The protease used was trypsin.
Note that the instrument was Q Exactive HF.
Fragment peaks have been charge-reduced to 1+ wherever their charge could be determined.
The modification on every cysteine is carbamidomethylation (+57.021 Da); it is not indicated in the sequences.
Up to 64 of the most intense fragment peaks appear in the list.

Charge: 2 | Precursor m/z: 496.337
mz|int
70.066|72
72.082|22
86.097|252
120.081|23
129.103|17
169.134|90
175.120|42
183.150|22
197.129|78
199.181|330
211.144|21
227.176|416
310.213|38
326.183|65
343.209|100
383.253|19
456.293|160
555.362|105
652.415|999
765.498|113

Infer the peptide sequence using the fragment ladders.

A neutral mass of 990.659 Da follows from the precursor at m/z 496.337 with charge 2+.

Start at 19.018 (water plus a proton) and follow the y series from the C-terminus:
y1 175.120: +156.102 = R
y3 343.209: +168.089 = a gap consistent with A + P
y4 456.293: +113.084 = L/I
y5 555.362: +99.069 = V
y6 652.415: +97.053 = P
y7 765.498: +113.083 = L/I
What remains between the final y ion and the whole peptide (MH+)? 226.17 = possibly L/I + L/I

That gives [226.17 Da]LPVL[168.089 Da]R; these steps do not settle the rest. Any L could be I.

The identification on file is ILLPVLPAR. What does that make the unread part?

IL accounts for the 226.17 gap (calc. 226.168).
PA accounts for the 168.089 gap (calc. 168.090).
The peptide's calculated mass is 990.659 Da.

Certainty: almost certain, 99%
Assigned peaks: 175.120 [y1], 343.209 [y3], 456.293 [y4], 555.362 [y5], 652.415 [y6], 765.498 [y7], 383.253 [y7++], 227.176 [b2], 326.183 [y3-NH3], 199.181 [a2], 169.134 [internal PV-CO], 183.150 [internal LP-CO], 197.129 [internal PV], 211.144 [internal LP], 310.213 [internal LPV], 70.066 [immonium P], 72.082 [immonium V], 86.097 [immonium L/I]